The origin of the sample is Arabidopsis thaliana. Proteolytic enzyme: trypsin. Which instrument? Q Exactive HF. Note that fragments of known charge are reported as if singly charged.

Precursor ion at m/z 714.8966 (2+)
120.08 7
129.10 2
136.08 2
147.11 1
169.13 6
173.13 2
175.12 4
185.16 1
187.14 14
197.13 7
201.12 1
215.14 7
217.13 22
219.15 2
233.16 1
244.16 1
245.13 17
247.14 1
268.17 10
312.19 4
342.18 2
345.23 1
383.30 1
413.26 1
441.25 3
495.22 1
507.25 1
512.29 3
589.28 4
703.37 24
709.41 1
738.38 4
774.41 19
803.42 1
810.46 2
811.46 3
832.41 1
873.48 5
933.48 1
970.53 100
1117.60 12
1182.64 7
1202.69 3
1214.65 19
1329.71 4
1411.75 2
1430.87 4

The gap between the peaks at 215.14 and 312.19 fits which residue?
Subtraction gives 97.05, which matches the residue mass of proline (P) (97.05).

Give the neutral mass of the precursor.
Computed: 1427.779 Da. Method: (m/z − 1.00728) × 2.

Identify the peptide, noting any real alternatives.
- TLPFPVAPVSSGTR, 0.99

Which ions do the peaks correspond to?
175.12 (y1); 507.25 (y5); 703.37 (y7); 774.41 (y8); 873.48 (y9); 970.53 (y10); 1117.60 (y11); 1214.65 (y12); 215.14 (b2); 312.19 (b3); 197.13 (b2-H2O); 441.25 (b4-H2O); 187.14 (a2); 217.13 (int. PF-CO); 245.13 (int. PF); 268.17 (int. PVA); 342.18 (int. PFP); 512.29 (int. PFPVA); 120.08 (Imm-F)

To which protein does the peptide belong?
Uncharacterized protein (C24_LOCUS15019, A0A5S9XIU0), residues 1169 to 1182; the same sequence is also encoded elsewhere (other genes: 4).

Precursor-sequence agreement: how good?
The theoretical m/z is 714.8959, which gives an error of +1.0 ppm.

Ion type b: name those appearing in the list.
b2 and b3.

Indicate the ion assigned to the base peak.
m/z 970.53 corresponds to y10, i.e. the last 10 residues (PVAPVSSGTR), charge 1+.